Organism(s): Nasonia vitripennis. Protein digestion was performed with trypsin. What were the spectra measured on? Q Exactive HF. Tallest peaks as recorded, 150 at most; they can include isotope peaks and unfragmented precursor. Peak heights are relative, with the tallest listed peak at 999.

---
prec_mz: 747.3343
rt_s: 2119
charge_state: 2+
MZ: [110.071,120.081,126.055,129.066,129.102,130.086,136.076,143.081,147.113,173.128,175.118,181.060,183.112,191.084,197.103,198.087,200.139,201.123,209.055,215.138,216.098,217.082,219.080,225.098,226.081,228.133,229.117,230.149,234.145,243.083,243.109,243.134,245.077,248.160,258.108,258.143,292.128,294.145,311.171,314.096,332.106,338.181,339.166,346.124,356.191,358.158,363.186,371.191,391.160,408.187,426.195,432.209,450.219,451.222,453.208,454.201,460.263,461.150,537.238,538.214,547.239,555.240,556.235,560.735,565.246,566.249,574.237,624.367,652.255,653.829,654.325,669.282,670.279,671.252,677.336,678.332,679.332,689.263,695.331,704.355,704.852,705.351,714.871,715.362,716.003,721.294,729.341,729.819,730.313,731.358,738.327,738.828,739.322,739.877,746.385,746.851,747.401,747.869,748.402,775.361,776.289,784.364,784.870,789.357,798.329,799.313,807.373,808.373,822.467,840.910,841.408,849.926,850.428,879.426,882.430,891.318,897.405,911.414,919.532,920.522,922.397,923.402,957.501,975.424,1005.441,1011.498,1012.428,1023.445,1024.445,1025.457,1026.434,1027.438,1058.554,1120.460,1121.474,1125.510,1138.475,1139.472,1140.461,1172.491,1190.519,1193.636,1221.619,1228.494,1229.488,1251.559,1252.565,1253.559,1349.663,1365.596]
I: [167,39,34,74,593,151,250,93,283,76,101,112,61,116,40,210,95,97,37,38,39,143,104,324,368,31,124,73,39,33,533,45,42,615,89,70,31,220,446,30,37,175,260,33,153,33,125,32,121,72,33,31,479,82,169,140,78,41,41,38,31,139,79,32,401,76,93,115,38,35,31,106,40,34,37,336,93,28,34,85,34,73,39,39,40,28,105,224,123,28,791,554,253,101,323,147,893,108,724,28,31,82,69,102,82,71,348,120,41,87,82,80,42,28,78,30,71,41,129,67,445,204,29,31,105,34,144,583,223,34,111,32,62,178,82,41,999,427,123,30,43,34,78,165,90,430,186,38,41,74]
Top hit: QNIDTDELDSDTK 99%
PTMs: none | Chemical formula: C59H96N16O29 | Error: +0.8 ppm | Matched intensity: 60% | Backbone bonds with an ion: 12 of 12 | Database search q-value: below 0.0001 | Protein's organism: Nasonia vitripennis | Precursor neutral mass: 1492.654 Da | Order not shown by the fragments: none
Annotated peaks: y1-H2O at 129.102, y1-NH3 at 130.086, y1 at 147.113, internal NI-CO at 200.139, internal ID-CO at 201.123, internal EL-CO at 215.138, internal DT at 217.082, b2-H2O at 225.098, b2-NH3 at 226.081, internal NI at 228.133, internal ID at 229.117, y2-H2O at 230.149, b2 at 243.109, internal EL at 243.134, internal DE at 245.077, y2 at 248.160, internal DTD-H2O at 314.096, internal DTD at 332.106, b3-H2O at 338.181, b3-NH3 at 339.166, internal TDE at 346.124, b3 at 356.191, internal DEL at 358.158, y3 at 363.186, y4-H2O at 432.209, y4 at 450.219, y4 13C at 451.222, b4-H2O at 453.208, internal DTDE at 461.150, y5-H2O at 547.239, b5-NH3 at 555.240, y10-H2O++ at 560.735, y5 at 565.246, y5 13C at 566.249, b6-H2O at 669.282, b6-H2O 13C at 670.279, y6 at 678.332, y6 13C at 679.332, precursor-H2O++ at 738.327, precursor-H2O++ 13C at 738.828, y7-H2O at 789.357, b7-H2O at 798.329, b7-NH3 at 799.313, y7 at 807.373, y7 13C at 808.373, b8-H2O at 911.414, y8 at 922.397, y8 13C at 923.402, y9-H2O at 1005.441, y9 at 1023.445, y9 13C at 1024.445, y9 13C2 at 1025.457, b9-H2O at 1026.434, b9-H2O 13C at 1027.438, y10-H2O at 1120.460, y10 at 1138.475, y10 13C at 1139.472, b11-H2O at 1228.494, b11-H2O 13C at 1229.488, y11 at 1251.559, y11 13C at 1252.565, y11 13C2 at 1253.559, y12 at 1365.596